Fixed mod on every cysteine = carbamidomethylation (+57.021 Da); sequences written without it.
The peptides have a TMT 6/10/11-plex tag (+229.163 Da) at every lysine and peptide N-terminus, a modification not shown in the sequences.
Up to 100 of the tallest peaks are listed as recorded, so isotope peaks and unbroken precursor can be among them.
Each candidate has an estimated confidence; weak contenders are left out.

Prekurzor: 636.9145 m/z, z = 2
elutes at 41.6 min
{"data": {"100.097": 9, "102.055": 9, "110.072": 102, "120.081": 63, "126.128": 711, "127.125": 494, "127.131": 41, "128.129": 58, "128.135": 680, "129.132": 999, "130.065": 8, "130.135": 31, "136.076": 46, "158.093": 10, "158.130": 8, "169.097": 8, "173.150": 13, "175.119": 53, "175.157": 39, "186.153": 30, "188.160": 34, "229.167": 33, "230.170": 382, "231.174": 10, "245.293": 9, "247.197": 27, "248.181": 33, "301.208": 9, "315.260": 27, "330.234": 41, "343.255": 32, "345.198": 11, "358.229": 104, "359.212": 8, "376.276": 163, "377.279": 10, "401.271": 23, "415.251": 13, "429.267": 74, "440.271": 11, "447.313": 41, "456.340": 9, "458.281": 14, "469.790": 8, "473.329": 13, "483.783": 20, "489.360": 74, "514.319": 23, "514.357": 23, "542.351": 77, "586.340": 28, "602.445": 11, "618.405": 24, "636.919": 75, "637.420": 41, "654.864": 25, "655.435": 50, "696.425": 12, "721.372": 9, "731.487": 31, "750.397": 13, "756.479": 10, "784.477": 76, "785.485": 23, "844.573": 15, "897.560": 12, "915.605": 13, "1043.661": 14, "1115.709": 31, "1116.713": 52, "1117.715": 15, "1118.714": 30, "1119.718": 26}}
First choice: QALLEIK
Conf.: 99%
Other candidates: n/a
Calculated monoisotopic mass: 1271.8219 Da
Backbone bonds with an ion: 6 of 6
Source protein: Dimethylglycine dehydrogenase, mitochondrial (dmgdh, A0AC58IBU5)
Observed mass: 1271.814 Da
Residues the ladder does not order: none
Peak labels: 102.055 [E immonium]; 126.128 [reporter ion]; 127.125 [reporter ion]; 127.131 [reporter ion]; 128.129 [reporter ion]; 128.135 [reporter ion]; 129.132 [reporter ion]; 130.135 [reporter ion]; 230.170 [intact tag]; 231.174 [intact tag M+1]; 330.234 [a1]; 358.229 [b1]; 376.276 [y1]; 377.279 [y1 M+1]; 401.271 [a2]; 429.267 [b2]; 489.360 [y2]; 514.357 [a3]; 542.351 [b3]; 618.405 [y3]; 636.919 [p^2]; 637.420 [p^2 M+1]; 655.435 [b4]; 731.487 [y4]; 756.479 [a5]; 784.477 [b5]; 785.485 [b5 M+1]; 844.573 [y5]; 897.560 [b6]; 915.605 [y6]

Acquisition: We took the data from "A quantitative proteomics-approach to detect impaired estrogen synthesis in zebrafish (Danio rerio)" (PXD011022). The biological material was derived from Danio rerio. Zebrafish were exposed for 21 days to the aromatase inhibitor fadrozole at 0, 0.1, 1 and 10 µg/L in a fish short-term reproduction assay to link aromatase inhibition with reproductive effects. Liver and gonad proteomes of each sex were quantified by TMT-6plex, with the dose groups and replicates pooled into one multiplexed run per tissue. Conditions of this sample: material: testis; time: 21 days exposure. The enzyme used for digestion was trypsin. The instrument was Q Exactive.